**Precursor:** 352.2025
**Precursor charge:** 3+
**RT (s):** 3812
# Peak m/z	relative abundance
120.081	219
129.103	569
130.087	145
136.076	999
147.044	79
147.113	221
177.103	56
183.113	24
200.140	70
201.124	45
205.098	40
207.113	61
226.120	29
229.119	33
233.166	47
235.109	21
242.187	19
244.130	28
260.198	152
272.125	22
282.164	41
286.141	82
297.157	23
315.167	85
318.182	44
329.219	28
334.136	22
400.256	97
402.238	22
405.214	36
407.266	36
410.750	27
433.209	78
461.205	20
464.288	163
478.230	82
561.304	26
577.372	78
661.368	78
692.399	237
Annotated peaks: 147.113 [y1 +K] | 260.198 [y2 +I] | 407.266 [y3 +F] | 464.288 [y4 +G] | 577.372 [y5 +I] | 692.399 [y6 +D] | 410.750 [y7++ +K] | 235.109 [b2 +YA] | 478.230 [b4 +KD] | 129.103 [y1-H2O] | 130.087 [y1-NH3] | 242.187 [y2-H2O] | 402.238 [y7-NH3++] | 461.205 [b4-NH3] | 207.113 [a2] | 177.103 [int(GF-CO)] | 200.140 [int(AK)] | 201.124 [int(DI-CO)] | 205.098 [int(GF)] | 229.119 [int(DI)] | 244.130 [int(KD)] | 286.141 [int(DIG)] | 315.167 [int(AKD)] | 318.182 [int(IGF)] | 433.209 [int(DIGF)] | 120.081 [Imm-F] | 136.076 [Imm-Y]
Best match: YAKDIGFIK
Probability correct: 0.99
Mods: none; Molecular formula: C51H79N11O13; Error: -0.2 ppm; Organism: Homo sapiens; Measured neutral mass: 1053.586 Da

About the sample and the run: Sample origin: Homo sapiens. The experiment did not involve protease digestion of the sample. The mass spectrometer was orbitrap.